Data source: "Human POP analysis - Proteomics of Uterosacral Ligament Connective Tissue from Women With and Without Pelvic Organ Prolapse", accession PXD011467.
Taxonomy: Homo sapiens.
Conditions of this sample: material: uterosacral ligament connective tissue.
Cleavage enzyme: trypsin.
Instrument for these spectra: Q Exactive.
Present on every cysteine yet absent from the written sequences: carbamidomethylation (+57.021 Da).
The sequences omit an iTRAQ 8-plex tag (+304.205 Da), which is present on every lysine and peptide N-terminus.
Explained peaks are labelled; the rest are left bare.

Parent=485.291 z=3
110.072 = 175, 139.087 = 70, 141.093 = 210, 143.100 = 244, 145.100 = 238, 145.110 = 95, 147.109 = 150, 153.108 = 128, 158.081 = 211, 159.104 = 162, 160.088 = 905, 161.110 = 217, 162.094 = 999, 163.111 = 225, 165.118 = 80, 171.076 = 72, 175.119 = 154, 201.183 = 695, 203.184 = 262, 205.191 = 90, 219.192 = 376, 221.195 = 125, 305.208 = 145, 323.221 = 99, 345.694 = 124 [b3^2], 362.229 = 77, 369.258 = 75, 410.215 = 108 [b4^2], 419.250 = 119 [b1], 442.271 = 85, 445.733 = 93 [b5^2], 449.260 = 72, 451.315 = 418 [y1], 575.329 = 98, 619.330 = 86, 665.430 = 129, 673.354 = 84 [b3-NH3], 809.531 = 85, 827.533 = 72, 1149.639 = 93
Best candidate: NRDEAIK
ID confidence: 90%
Not ruled out: none
Theoretical neutral mass: 1452.8510 Da; Cleavages seen: 5 of 6; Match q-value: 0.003; Measured neutral mass: 1452.851 Da